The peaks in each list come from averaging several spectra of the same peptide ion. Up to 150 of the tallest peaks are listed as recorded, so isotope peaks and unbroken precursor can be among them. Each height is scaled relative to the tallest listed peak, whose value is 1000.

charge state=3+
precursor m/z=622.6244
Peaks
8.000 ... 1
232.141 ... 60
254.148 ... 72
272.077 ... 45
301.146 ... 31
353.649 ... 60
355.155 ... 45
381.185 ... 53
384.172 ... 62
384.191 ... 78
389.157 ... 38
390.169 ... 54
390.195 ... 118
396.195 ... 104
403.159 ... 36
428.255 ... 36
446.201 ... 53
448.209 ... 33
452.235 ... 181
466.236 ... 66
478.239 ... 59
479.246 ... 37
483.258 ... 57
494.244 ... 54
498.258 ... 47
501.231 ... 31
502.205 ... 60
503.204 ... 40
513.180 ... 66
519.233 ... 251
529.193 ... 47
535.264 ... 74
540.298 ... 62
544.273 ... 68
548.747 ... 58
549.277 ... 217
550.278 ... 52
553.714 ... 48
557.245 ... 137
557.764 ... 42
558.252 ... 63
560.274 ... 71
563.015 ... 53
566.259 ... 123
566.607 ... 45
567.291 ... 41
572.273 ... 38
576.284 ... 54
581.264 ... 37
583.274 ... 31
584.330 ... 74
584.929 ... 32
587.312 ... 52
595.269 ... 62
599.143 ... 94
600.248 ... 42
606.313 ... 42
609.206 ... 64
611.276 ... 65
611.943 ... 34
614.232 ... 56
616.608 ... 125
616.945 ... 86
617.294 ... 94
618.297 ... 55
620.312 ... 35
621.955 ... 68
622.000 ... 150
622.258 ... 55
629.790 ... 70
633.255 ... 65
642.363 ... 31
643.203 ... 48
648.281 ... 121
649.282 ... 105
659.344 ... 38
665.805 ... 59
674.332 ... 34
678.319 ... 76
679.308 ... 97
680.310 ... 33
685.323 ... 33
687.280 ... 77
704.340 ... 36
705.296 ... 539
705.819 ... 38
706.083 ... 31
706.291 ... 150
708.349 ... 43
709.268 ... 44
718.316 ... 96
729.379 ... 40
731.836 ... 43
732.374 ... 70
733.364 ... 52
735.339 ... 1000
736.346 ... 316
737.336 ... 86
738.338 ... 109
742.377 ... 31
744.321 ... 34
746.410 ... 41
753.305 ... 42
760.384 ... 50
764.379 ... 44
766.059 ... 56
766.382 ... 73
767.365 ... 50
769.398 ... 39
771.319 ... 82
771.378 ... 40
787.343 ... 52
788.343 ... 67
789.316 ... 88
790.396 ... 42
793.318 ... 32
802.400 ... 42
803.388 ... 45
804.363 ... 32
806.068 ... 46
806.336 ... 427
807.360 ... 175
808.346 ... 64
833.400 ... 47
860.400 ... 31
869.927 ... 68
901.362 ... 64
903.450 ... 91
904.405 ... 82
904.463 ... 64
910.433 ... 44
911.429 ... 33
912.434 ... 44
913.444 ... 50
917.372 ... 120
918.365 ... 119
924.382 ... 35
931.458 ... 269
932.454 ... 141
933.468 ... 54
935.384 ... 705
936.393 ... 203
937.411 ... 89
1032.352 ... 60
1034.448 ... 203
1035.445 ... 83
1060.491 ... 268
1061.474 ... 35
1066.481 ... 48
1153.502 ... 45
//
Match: KFAMAEGPVETGEENEK
Confidence: almost certain, 99%
Alternatives: nothing close
Monoisotopic mass: 1864.8513 Da; Order not fixed by the main ion series: K1-M4, N15-K17
What each peak is: b7 735.339 | y8 935.384 | y6 705.296 | y7 806.336 | b7 M+1 736.346 | b9 931.458 | b10 1060.491 | y4 519.233 | b5 549.277 | y8 M+1 936.393 | y9 1034.448 | y6 M+1 706.291 | b9 M+1 932.454 | y10-H2O++ 557.245 | parent-H2O+++ 616.608 | y10++ 566.259 | y5 648.281 | y8-H2O 917.372 | y8-NH3 918.365 | y3 390.195 | y5 M+1 649.282 | b7-NH3 718.316 | y8 M+2 937.411 | y7-NH3 789.316 | parent-H2O+++ M+1 616.945 | y9 M+1 1035.445 | y6-H2O 687.280 | b6 678.319 | int GPV 254.148 | y7-H2O 788.343 | b9++ 466.236 | y4-NH3 502.205 | b4 478.239 | b9 M+2 933.468 | b5 M+1 550.278 | b15-NH3++ 787.343 | b9-H2O 913.444 | int AEGP 355.155 | y4-NH3 M+1 503.204 | b11-H2O++ 572.273 | b4 M+1 479.246 | int AMAE 403.159 | y4-H2O 501.231

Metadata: The material is from Zea mays. Fragmentation = CID.